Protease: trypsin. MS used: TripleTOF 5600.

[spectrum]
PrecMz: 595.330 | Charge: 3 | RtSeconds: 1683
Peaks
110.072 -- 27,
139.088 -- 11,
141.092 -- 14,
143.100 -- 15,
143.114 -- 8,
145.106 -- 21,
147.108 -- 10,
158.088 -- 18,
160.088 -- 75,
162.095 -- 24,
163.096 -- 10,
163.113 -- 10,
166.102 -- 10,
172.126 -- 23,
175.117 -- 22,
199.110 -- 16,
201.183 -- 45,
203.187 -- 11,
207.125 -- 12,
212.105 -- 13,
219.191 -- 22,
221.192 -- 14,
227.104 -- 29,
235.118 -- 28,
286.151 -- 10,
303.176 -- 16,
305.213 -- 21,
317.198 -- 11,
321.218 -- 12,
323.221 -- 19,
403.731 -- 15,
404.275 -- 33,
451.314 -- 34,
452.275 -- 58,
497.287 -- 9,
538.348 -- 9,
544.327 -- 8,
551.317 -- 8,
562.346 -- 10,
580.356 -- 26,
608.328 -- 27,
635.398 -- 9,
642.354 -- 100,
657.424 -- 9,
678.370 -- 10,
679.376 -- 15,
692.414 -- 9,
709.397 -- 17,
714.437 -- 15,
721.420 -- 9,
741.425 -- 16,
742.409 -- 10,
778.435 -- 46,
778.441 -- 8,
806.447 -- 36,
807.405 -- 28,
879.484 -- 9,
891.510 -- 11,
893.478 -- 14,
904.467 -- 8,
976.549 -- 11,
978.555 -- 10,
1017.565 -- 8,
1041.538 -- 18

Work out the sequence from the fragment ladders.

With m/z 595.330 and charge 3+, the precursor has a neutral mass of 1782.968 Da.

In the y series, reading runs from the C-terminus and begins at water plus a proton (19.018):
y1 451.314: +432.296 = K(+304.21)
y2 580.356: +129.042 = E
y3 709.397: +129.041 = E
y4 806.447: +97.050 = P
y5 893.478: +87.031 = S
Gap from the last y ion to MH+: 890.50 = a gap (residues unknown)

From the N-terminus, the b series, with one proton (1.007) as its origin:
b1 404.275: +403.268 = V with the terminal +304.21
b2 551.317: +147.042 = M(+15.99)
b3 608.328: +57.011 = G
b4 721.420: +113.092 = L/I
b5 778.441: +57.021 = G
b6 891.510: +113.069 = L/I
b7 978.555: +87.045 = S

The matching peptide is (itraq8)-VM(ox)GLGLSPEEK(itraq8); 1783.001 Da is its calculated mass. The steps do not tell L from I, so the letters chosen there are not shown by the ladders.

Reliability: 0.90
Fragment ions: 806.447 (y4), 451.314 (y1), 404.275 (b1), 608.328 (b3), 580.356 (y2), 709.397 (y3), 403.731 (y4++), 714.437 (b5-CH4SO), 893.478 (y5), 891.510 (b6), 978.555 (b7), 562.346 (y2-H2O), 721.420 (b4), 778.441 (b5), 551.317 (b2)